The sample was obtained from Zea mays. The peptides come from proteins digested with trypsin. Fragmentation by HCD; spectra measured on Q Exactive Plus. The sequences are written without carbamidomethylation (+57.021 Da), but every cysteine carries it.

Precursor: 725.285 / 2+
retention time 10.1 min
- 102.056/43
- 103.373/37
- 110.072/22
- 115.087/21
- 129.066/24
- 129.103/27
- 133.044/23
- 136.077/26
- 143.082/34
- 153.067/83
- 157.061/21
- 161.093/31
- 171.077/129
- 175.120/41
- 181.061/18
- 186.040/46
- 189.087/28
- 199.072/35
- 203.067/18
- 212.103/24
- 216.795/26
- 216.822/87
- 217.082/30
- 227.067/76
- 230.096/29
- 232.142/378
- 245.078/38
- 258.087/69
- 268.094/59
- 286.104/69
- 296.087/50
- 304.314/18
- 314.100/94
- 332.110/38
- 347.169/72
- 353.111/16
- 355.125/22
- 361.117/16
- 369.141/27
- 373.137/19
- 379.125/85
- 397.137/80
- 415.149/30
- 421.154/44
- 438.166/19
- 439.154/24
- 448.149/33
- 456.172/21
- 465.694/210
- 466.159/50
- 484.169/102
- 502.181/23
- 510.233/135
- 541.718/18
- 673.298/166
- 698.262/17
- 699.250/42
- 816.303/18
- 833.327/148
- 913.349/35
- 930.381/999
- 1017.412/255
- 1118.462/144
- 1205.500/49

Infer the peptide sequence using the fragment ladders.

Precursor m/z 725.285, charge 2+, neutral mass 1448.555 Da.

y ladder, starting at 19.018 for water plus a proton, read from the C-terminus:
y1 175.120: +156.102 = R
y2 232.142: +57.022 = G
y3 347.169: +115.027 = D
y4 510.233: +163.064 = Y
y5 673.298: +163.065 = Y
y6 833.327: +160.029 = C(+57.02)
y7 930.381: +97.054 = P
y8 1017.412: +87.031 = S
y9 1118.462: +101.050 = T
y10 1205.500: +87.038 = S
Going from the last y ion to the whole peptide (MH+): 244.06 = possibly D + E (order not shown)

b series from the N-terminal end, starting value H+ (1.007):
b2 245.078: +244.071 = possibly D + E, or M(+15.99) + P (order not shown)
b3 332.110: +87.032 = S

Sequence with mass gaps: [244.071 Da]STSPCYYDGR.

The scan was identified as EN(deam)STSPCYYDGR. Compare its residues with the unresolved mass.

EN(deam) accounts for the 244.071 gap (calc. 244.070).
Total: 1448.551 Da calculated, 1448.555 Da from the precursor.

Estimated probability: 98%
Ion assignments:
| m/z | ion |
|---|---|
| 930.381 | y7 |
| 232.142 | y2 |
| 1017.412 | y8 |
| 465.694 | y7²⁺ |
| 673.298 | y5 |
| 833.327 | y6 |
| 1118.462 | y9 |
| 510.233 | y4 |
| 171.077 | int(ST-H2O) |
| 314.100 | b3-H2O |
| 227.067 | b2-H2O |
| 347.169 | y3 |
| 258.087 | int(PC) |
| 1205.500 | y10 |
| 421.154 | int(PCY) |
| 102.056 | a1 |
| 699.250 | int(PCYYD) |
| 175.120 | y1 |
| 332.110 | b3 |
| 245.078 | b2 |
| 913.349 | y7-NH3 |
| 161.093 | int(ST-CO) |
| 415.149 | b4-H2O |
| 217.082 | a2 |
| 230.096 | int(PC-CO) |
| 189.087 | int(ST) |
| 136.077 | Y immonium |
| 133.044 | C(cam) immonium |
| 502.181 | b5-H2O |
| 203.067 | int(N(deam)S) |
| 816.303 | y6-NH3 |